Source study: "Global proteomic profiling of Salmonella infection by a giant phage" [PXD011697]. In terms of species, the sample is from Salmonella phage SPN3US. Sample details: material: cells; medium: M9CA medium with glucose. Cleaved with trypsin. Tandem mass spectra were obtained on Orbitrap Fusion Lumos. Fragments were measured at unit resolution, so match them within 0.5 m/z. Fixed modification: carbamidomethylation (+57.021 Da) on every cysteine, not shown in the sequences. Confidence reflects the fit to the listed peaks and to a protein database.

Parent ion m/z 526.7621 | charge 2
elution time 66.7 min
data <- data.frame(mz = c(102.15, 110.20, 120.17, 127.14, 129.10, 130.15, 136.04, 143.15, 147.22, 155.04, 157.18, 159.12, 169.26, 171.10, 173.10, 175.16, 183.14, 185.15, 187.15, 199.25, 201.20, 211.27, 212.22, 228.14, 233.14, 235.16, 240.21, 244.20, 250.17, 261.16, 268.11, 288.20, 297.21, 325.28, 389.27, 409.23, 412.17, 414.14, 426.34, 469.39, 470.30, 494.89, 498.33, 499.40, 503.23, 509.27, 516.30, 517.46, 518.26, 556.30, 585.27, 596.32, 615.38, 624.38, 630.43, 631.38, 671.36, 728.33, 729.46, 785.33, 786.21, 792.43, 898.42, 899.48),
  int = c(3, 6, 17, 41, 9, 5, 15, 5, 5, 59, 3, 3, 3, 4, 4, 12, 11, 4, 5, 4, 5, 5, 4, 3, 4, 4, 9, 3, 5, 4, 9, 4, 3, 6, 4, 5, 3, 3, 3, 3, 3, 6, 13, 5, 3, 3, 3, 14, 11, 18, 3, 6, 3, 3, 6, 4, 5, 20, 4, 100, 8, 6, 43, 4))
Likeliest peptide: GPLGGDFSFR
Certainty: near certain, 99%
Alternative assignments: none close
PTMs: none
Chemical formula: C48H69N13O14
Theoretical neutral mass: 1051.5087 Da
Intensity explained: 66%
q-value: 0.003
Specificity: one end was not made by the enzyme
Fragment ions: Imm-F = 120.17; a2 = 127.14; b2 = 155.04; y1-H2O = 157.18; y1 = 175.16; a3 = 240.21; b3-H2O = 250.17; b3 = 268.11; a4 = 297.21; b4 = 325.28; y3 = 409.23; y9++ = 498.33; prec-H2O++ = 517.46; y4 = 556.30; y5 = 671.36; y6 = 728.33; y6 isotope = 729.46; y7 = 785.33; y7 isotope = 786.21; y8 = 898.42; y8 isotope = 899.48